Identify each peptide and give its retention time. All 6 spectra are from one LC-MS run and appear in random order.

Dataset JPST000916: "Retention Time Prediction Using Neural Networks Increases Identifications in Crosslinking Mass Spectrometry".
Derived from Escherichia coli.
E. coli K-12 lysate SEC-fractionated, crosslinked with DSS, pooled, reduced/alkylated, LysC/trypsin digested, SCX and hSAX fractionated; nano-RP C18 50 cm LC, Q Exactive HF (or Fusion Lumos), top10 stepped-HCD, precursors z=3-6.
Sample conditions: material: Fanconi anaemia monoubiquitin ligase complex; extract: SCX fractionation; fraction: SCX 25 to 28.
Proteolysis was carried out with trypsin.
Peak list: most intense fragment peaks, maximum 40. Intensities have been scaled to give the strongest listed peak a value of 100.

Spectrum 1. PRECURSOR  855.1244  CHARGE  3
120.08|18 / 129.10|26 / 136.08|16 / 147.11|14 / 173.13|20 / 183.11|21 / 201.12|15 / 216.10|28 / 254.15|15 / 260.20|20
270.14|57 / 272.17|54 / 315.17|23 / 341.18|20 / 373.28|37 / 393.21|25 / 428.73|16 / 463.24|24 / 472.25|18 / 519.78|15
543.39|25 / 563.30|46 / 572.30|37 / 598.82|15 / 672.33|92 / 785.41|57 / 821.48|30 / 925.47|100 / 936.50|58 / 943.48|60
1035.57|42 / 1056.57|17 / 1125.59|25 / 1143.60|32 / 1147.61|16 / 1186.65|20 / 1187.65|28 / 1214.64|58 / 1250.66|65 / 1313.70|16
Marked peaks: y1+ +K (147.11), y2+ +L (260.20), y3+ +I (373.28), y5+ +GI (543.39), y7+ +YD (821.48), y8+ +D (936.50), y9+ +V (1035.57), y11+ +SQ (1250.66), b6+ (672.33), b7+ +I (785.41), b7++ (393.21), b8++ +A (428.73), b9+ +S (943.48), b9++ (472.25), b10+ +L (1056.57), b11+ +S (1143.60), b11++ (572.30), b12+ +A (1214.64), b13+ +V (1313.70), y1-H2O+ (129.10), b9-H2O+ (925.47), b9-H2O++ (463.24), b10-H2O++ (519.78), b11-H2O+ (1125.59), b11-H2O++ (563.30), b12-H2O++ (598.82), a12+ (1186.65), int(SL-CO) (173.13), int(SL-H2O) (183.11), int(SL) (201.12), int(SQ) (216.10), int(VSQ) (315.17), imm Y (136.08), a12+ isotope (1187.65)
Top candidate: RAITDDIASLSAVSQVDYDGIILK
Chance of being right: 99%
Retention time: 65.8 min

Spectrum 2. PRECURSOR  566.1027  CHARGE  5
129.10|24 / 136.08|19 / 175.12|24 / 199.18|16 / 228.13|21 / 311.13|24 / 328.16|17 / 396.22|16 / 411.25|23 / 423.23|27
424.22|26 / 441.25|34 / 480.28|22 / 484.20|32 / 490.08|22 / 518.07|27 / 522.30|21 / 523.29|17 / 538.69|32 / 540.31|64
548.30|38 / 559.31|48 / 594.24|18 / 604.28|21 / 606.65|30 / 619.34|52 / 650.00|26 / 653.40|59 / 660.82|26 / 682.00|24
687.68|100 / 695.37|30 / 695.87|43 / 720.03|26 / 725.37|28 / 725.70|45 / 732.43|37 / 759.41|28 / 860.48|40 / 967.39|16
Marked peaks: y1+ +R (175.12), y3+ +HV (411.25), y4+ +H (548.30), y5+ +A (619.34), y6+ +L (732.43), y7+ +Q (860.48), y8++ +V (480.28), y12++ (695.37), y13++ +K (759.41), y16+++ +DNA (606.65), y18+++ +NE (687.68), y19+++ +I (725.37), b3+ +QQA (328.16), b4+ +L (441.25), b5+ +V (540.31), b6+ +L (653.40), b3-NH3+ (311.13), b4-H2O+ (423.23), b4-NH3+ (424.22), b5-H2O+ (522.30), b5-NH3+ (523.29), int(IN) (228.13), y12++ isotope (695.87), y19+++ isotope (725.70)
Top candidate: QQALVLINEDNAKSEDVVQLAHHVR
Chance of being right: 99%
Retention time: 38.0 min

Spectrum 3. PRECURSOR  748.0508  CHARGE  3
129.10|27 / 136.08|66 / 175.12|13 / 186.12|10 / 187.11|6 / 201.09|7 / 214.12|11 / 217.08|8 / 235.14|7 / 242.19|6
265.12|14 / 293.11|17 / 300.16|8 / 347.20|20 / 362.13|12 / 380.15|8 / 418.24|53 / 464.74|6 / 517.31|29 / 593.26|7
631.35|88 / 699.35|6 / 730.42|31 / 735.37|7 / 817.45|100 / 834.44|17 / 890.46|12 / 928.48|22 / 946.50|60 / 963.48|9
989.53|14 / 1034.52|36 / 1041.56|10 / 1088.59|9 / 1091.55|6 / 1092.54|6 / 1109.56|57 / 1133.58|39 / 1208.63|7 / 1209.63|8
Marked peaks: y1+ +R (175.12), y3+ +TA (347.20), y4+ +A (418.24), y5+ +V (517.31), y6+ +N (631.35), y7+ +V (730.42), y8+ +S (817.45), y9+ +E (946.50), y10+ +Y (1109.56), y11+ +V (1208.63), b2+ +LK (242.19), b6+ (735.37), b7+ +V (834.44), b8+ +E (963.48), b9+ +A (1034.52), b10+ +V (1133.58), y9-H2O+ (928.48), y10-H2O+ (1091.55), int(NV-CO) (186.12), int(SV) (187.11), int(EA) (201.09), int(NV) (214.12), int(SE) (217.08), int(EY-CO) (265.12), int(EY) (293.11), int(VEA) (300.16), int(SEY-H2O) (362.13), int(SEY) (380.15), imm Y (136.08), y11+ isotope (1209.63)
Top candidate: LKSEYNVEAVYESVNVATAR
Chance of being right: 99%
Retention time: 45.5 min

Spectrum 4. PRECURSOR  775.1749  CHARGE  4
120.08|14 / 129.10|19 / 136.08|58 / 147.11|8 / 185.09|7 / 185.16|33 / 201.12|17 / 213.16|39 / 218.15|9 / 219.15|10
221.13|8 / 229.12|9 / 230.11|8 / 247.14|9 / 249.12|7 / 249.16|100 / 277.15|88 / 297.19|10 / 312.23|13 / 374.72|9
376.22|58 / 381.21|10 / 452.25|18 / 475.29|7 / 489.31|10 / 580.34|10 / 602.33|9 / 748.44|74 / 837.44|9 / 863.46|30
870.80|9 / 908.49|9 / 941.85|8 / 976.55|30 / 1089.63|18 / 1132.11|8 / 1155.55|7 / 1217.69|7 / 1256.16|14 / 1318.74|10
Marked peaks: y1+ +K (147.11), y2+ +A (218.15), y3+ +Y (381.21), y4+ +A (452.25), y5+ +K (580.34), y7+ +PA (748.44), y7++ (374.72), y8+ +D (863.46), y9+ +L (976.55), y10+ +L (1089.63), y11+ +Q (1217.69), y12+ +T (1318.74), y22+++ (837.44), b2+ +LY (277.15), b3+ +V (376.22), b4+ +L (489.31), y1-H2O+ (129.10), y2-NH3+ (201.12), a2+ (249.16), int(VL-CO) (185.16), int(VL) (213.16), int(VF-CO) (219.15), int(FT-CO) (221.13), int(DL) (229.12), int(QT) (230.11), int(VF) (247.14), int(FT) (249.12), int(PAK) (297.19), int(VLV) (312.23), int(YVLV) (475.29), int(PAKAYA) (602.33), imm F (120.08), imm Y (136.08)
Top candidate: LYVLVFTTEKDLQQTTQLLDPAKAYAK
Chance of being right: 99%
Retention time: 64.9 min

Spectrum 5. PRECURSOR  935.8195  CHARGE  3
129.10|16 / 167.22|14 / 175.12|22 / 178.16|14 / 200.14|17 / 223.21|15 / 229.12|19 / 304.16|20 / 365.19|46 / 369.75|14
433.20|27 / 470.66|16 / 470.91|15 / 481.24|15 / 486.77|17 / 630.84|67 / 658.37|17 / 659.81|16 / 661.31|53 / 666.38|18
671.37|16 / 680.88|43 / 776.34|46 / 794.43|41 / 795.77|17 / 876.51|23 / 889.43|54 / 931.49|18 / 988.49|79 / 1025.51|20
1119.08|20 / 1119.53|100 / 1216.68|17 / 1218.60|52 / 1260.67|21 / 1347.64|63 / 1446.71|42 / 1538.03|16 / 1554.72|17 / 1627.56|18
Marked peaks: y1+ +R (175.12), y2+ +E (304.16), y3+ +E (433.20), y5+ +ID (661.31), y6+ +D (776.34), y7+ +L (889.43), y8+ +V (988.49), y9+ +M (1119.53), y10+ +V (1218.60), y11+ +E (1347.64), y12+ +V (1446.71), b3+ +NIH (365.19), b12+ (1260.67), b12++ (630.84), b15++ +VVE (794.43), b9-NH3++ (486.77), b13-H2O++ (671.37), a2+ (200.14), int(VE) (229.12)
Top candidate: NIHPSKVVNVGDVVEVMVLDIDEER
Chance of being right: 99%
Retention time: 65.8 min

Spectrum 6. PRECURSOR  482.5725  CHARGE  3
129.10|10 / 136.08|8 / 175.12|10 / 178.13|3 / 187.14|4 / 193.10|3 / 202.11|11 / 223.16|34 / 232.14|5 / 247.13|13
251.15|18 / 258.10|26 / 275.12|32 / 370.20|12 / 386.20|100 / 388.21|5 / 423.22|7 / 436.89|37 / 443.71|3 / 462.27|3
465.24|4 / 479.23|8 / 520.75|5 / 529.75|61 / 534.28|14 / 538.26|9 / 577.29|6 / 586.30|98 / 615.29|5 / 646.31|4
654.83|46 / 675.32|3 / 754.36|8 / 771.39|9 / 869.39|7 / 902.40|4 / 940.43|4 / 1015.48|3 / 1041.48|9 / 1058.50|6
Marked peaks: y1+ +R (175.12), y2+ +G (232.14), y6+ (771.39), y6++ (386.20), y7++ +D (443.71), y8++ +A (479.23), y9+ +T (1058.50), y9++ (529.75), y10++ +I (586.30), y11++ +H (654.83), y11+++ (436.89), b2+ +HH (275.12), b3+ +I (388.21), b6+ +TAD (675.32), y4-NH3+ (534.28), y6-NH3+ (754.36), y7-NH3+ (869.39), y8-NH3+ (940.43), y9-NH3+ (1041.48), y9-H2O++ (520.75), y10-H2O++ (577.29), y11-NH3++ (646.31), b3-H2O+ (370.20), a2+ (247.13), int(HI-CO) (223.16), int(HI) (251.15), imm Y (136.08)
Top candidate: HHITADGYYRGR
Chance of being right: 99%
Retention time: 17.1 min